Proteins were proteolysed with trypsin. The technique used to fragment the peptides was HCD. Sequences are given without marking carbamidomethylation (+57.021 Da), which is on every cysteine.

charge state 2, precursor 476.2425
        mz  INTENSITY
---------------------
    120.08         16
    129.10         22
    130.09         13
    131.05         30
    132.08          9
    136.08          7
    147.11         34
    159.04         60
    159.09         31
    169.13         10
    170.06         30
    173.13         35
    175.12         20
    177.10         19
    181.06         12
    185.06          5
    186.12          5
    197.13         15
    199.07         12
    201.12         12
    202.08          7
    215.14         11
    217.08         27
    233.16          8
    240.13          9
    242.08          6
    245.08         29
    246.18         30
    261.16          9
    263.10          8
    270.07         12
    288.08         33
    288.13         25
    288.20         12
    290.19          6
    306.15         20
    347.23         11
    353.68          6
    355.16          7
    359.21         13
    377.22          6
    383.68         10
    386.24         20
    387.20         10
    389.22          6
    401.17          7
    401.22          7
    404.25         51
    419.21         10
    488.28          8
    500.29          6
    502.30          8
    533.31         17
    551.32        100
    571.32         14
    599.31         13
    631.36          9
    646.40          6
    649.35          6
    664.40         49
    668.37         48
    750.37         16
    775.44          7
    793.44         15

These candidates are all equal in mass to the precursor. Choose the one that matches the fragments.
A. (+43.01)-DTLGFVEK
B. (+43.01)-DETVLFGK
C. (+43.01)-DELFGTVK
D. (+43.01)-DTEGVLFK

C = (+43.01)-DELFGTVK. Match counts for b and y ions: 3 for A, 5 for B, 10 for C and 3 for D.

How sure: high, 99%
Peaks accounted for:
y5: 551.32
b1: 159.04
y4: 404.25
y6: 664.40
int. TV-CO: 173.13
y1: 147.11
b2: 288.08
a1: 131.05
y2: 246.18
int. FGT-H2O: 288.13
y1-H2O: 129.10
int. FGT: 306.15
y4-H2O: 386.24
y5-H2O: 533.31
imm. F: 120.08
y7: 793.44
y1-NH3: 130.09
b2-H2O: 270.07
int. TV: 201.12
y3: 347.23
int. LF: 261.16
int. LF-CO: 233.16
y7-H2O: 775.44
b3: 401.17
y6-H2O: 646.40